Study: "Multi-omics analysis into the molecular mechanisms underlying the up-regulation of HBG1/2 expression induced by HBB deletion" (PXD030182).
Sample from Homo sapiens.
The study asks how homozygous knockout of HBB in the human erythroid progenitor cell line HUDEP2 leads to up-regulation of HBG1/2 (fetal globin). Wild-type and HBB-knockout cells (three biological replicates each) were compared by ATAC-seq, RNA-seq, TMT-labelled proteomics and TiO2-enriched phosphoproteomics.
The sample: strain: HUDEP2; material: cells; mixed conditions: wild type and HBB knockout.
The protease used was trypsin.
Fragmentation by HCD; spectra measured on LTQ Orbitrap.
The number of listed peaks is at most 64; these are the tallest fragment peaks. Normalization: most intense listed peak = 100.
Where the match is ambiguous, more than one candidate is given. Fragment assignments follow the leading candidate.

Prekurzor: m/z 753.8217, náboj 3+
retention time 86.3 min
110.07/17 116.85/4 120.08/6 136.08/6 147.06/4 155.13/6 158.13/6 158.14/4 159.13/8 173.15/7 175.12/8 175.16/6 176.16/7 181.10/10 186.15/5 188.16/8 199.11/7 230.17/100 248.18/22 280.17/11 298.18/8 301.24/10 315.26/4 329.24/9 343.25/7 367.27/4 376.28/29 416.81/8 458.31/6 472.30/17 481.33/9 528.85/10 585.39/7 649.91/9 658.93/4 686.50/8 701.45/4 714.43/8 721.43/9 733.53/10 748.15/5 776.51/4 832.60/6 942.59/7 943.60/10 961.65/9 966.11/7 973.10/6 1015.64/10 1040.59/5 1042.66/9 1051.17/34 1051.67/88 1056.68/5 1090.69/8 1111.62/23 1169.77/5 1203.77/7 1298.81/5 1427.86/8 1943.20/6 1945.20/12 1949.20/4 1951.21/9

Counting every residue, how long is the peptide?
11 residues.

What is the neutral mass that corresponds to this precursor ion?
Computed: 2258.443 Da. Method: (m/z − 1.00728) × 3.

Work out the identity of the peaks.
230.17	tag ion
301.24	a1
329.24	b1
367.27	y2^2+
376.28	y1
416.81	y3^2+
472.30	b4^2+
481.33	y4^2+
528.85	b5^2+
585.39	b6^2+
649.91	b7^2+
658.93	y7^2+
686.50	b2
714.43	b8^2+
733.53	y2
748.15	p-17^3+
832.60	y3
942.59	b10^2+
943.60	b4
961.65	y4
966.11	y10^2+
1056.68	b5
1090.69	y5
1169.77	b6
1203.77	y6
1298.81	b7
1427.86	b8

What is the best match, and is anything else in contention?
(+229.16)-VK(+229.16)QELLEEVK(+229.16)K(+229.16) (99%)

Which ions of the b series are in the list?
b1, b2, b4, b5, b6, b7, b8 and b10.

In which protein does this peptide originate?
Vasodilator-stimulated phosphoprotein (VASP, P50552), residues 347 to 357.

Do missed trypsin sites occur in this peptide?
2 missed: after K2 and K10.

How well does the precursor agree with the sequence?
Taking 753.8201 as the calculated m/z, the error equals +2.1 ppm.